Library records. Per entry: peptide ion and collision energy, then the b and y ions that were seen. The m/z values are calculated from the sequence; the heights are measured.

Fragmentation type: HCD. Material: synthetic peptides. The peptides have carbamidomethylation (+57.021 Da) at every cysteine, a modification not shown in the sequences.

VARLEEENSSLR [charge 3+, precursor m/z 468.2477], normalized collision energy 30
(171.113,9.9) "b2"
(175.119,28.4) "y1"
(220.653,0.8) "b4++"
(231.637,3.5) "y4++"
(285.174,8.9) "b5++"
(288.203,27.2) "y2"
(288.659,1.6) "y5++"
(327.214,12.4) "b3"
(349.695,7.9) "b6++"
(375.235,52.6) "y3"
(414.217,6.0) "b7++"
(440.298,8.6) "b4"
(462.267,100.0) "y4"
(514.754,1.4) "b9++"
(569.341,55.5) "b5"
(576.310,94.3) "y5"
(616.815,25.9) "y10++"
(652.334,72.8) "y11++"
(698.383,77.8) "b6"
(705.353,20.7) "y6"
(827.426,44.7) "b7"
(834.395,6.8) "y7"
(941.469,10.8) "b8"
(963.438,0.9) "y8"

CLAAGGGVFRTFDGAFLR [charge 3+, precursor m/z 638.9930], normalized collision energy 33
(175.119,10.9) "y1"
(274.122,23.6) "b2"
(288.203,1.2) "y2"
(345.159,24.7) "b3"
(416.196,0.9) "b4"
(563.330,22.4) "y5"
(615.325,1.9) "y10++"
(678.357,1.3) "y6"
(693.370,2.6) "y12++"
(721.881,6.5) "y13++"
(750.391,36.8) "y14++"
(785.910,43.9) "y15++"
(821.428,100.0) "y16++"
(825.425,1.7) "y7"
(877.970,6.1) "y17++"
(926.473,2.4) "y8"

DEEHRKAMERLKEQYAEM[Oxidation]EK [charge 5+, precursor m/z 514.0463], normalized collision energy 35
(147.113,100.0) "y1"
(212.099,2.6) "y3++"
(245.077,52.7) "b2"
(276.155,21.4) "y2"
(276.620,2.3) "y4++"
(312.139,3.5) "y5++"
(334.143,4.3) "b5++"
(393.671,2.5) "y6++"
(398.191,8.3) "b6++"
(423.191,23.0) "y3"
(428.203,6.9) "b10+++"
(433.709,5.1) "b7++"
(551.611,8.3) "b13+++"
(552.233,33.7) "y4"
(594.297,19.4) "b14+++"
(623.271,40.9) "y5"
(633.982,7.9) "y15+++"
(648.651,8.4) "b15+++"
(786.334,5.2) "y6"

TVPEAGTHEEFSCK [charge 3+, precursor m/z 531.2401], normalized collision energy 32
(147.113,26.8) "y1"
(201.123,28.9) "b2"
(307.143,11.8) "y2"
(394.175,12.1) "y3"
(541.244,8.8) "y4"
(547.732,6.2) "y9++"
(583.251,43.6) "y10++"
(647.772,19.6) "y11++"
(696.298,100.0) "y12++"
(799.329,10.2) "y6"
(1165.494,5.7) "y10"

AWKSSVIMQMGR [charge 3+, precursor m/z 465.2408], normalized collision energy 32
(175.119,23.5) "y1"
(182.094,0.9) "y3++"
(232.140,18.6) "y2"
(246.123,2.7) "y4++"
(258.124,8.1) "b2"
(311.644,5.0) "y5++"
(330.179,1.8) "b6++"
(363.181,48.3) "y3"
(386.219,1.5) "b3"
(491.239,84.8) "y4"
(560.283,8.1) "b5"
(568.799,3.6) "y10++"
(622.280,100.0) "y5"
(659.351,37.1) "b6"
(735.364,17.1) "y6"
(772.435,16.4) "b7"
(903.476,2.2) "b8"
(921.464,2.3) "y8"
(1008.497,4.3) "y9"

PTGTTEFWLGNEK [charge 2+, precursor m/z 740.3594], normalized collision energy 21
(147.113,22.0) "y1"
(199.108,100.0) "b2"
(256.129,13.9) "b3"
(276.155,18.2) "y2"
(357.177,52.1) "b4"
(390.198,16.0) "y3"
(447.220,84.0) "y4"
(458.225,24.3) "b5"
(560.304,52.8) "y5"
(587.267,44.9) "b6"
(691.833,27.6) "y12++"
(734.336,46.4) "b7"
(746.383,61.5) "y6"
(893.452,57.2) "y7"
(920.415,25.3) "b8"
(1022.494,39.3) "y8"
(1033.499,22.6) "b9"
(1123.542,47.5) "y9"
(1204.563,8.0) "b11"
(1224.589,12.8) "y10"
(1281.611,78.3) "y11"
(1333.606,9.3) "b12"
(1382.659,20.2) "y12"

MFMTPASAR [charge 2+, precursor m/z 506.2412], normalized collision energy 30
(175.119,9.5) "y1"
(279.116,50.6) "b2"
(333.188,1.6) "y3"
(404.225,4.8) "y4"
(410.157,8.3) "b3"
(501.278,85.6) "y5"
(511.204,2.5) "b4"
(602.326,46.1) "y6"
(733.366,100.0) "y7"
(880.435,28.8) "y8"